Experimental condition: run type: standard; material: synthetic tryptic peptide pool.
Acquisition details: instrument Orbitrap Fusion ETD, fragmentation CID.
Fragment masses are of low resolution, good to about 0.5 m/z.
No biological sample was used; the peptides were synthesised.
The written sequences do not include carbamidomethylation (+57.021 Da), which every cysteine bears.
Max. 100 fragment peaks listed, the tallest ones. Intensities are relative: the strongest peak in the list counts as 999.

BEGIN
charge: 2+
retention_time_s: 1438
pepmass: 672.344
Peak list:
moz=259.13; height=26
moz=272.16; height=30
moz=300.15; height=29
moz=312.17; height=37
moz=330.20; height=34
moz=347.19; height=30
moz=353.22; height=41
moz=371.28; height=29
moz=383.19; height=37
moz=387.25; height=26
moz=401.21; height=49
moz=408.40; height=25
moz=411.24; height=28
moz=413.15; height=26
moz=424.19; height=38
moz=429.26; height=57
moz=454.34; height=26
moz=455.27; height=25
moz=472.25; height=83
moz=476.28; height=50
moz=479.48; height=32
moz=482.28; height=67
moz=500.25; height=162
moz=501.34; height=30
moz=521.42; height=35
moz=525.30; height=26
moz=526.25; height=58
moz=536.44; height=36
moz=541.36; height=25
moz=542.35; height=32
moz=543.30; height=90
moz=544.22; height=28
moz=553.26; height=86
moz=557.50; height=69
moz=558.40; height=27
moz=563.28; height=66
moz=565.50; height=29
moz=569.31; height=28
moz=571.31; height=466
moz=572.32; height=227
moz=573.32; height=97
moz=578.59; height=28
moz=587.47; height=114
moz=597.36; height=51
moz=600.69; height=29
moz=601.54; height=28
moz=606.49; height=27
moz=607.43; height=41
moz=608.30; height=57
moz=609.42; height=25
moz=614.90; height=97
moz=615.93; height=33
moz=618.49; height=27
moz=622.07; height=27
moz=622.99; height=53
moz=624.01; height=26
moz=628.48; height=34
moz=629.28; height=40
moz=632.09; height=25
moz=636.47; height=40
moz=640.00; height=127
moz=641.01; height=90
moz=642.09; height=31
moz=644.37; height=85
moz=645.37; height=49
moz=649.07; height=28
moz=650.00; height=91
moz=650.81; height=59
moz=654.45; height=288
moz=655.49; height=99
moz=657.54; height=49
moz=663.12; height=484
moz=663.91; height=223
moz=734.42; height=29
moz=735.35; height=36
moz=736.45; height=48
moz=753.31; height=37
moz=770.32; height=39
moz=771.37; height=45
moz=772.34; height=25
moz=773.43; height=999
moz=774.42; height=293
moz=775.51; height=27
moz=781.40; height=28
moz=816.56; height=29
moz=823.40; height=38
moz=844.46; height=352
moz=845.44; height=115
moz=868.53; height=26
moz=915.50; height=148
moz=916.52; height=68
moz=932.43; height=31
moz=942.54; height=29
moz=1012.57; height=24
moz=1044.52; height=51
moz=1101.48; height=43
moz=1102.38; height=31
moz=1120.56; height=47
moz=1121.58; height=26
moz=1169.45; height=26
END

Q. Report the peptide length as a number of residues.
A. Length: 13 residues.

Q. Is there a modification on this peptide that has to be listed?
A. No modifications to list.

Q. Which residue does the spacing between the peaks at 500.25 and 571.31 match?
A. Delta = 71.06; match: alanine (A) (residue mass 71.04).

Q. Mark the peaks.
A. 347.19 [y(3) +TAR] | 476.28 [y(4) +E] | 563.28 [y(5) +S] | 773.43 [y(7) +PL] | 844.46 [y(8) +A] | 915.50 [y(9) +A] | 1044.52 [y(10) +E] | 587.47 [y(11)²⁺ +E] | 300.15 [b(3) +VAE] | 429.26 [b(4) +E] | 500.25 [b(5) +A] | 571.31 [b(6) +A] | 781.40 [b(8) +PL] | 868.53 [b(9) +S] | 411.24 [b(4)-H2O] | 482.28 [b(5)-H2O] | 553.26 [b(6)-H2O] | 272.16 [a(3)] | 401.21 [a(4)] | 472.25 [a(5)] | 543.30 [a(6)] | 663.12 [precursor-H2O²⁺] | 501.34 [b(5) iso1] | 572.32 [b(6) iso1] | 774.42 [y(7) iso1] | 845.44 [y(8) iso1] | 916.52 [y(9) iso1]

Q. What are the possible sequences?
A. VAEEAAPLSETAR
Posterior probability: 99%
Runners-up: none

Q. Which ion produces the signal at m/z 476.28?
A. Ion: y(4). m/z: 476.28. Corresponds to the last 4 residues (ETAR), charge 1+.

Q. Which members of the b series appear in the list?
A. b3, b4, b5, b6, b8 and b9.